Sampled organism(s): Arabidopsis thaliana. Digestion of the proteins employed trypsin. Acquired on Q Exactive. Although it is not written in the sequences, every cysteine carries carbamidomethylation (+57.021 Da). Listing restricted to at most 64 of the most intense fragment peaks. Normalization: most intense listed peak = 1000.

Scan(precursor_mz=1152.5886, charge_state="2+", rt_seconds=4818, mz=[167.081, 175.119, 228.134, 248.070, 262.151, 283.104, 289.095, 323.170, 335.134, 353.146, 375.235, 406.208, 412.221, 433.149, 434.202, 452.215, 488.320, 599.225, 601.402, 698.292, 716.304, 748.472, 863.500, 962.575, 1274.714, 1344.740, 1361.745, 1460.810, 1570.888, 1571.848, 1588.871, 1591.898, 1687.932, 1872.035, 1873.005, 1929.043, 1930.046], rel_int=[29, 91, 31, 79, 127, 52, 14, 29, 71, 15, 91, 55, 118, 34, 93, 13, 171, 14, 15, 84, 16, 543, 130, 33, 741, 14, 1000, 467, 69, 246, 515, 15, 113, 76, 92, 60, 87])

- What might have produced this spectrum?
  SCQGPSVQVSPNTVDFILISR, probability 99%

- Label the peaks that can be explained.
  {"y12": 1361.745, "y11": 1274.714, "y6": 748.472, "y14": 1588.871, "y13": 1460.810, "y14-NH3": 1571.848, "y4": 488.320, "y7": 863.500, "y2": 262.151, "internal PSVQ": 412.221, "y15": 1687.932, "y3": 375.235, "y1": 175.119, "y18 13C": 1930.046, "b7-H2O": 698.292, "b2": 248.070, "y17": 1872.035, "y18": 1929.043, "b4": 433.149, "y8": 962.575, "internal VQ": 228.134, "b7": 716.304, "y5": 601.402, "b6-H2O": 599.225, "internal CQ": 289.095}

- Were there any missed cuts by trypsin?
  Zero.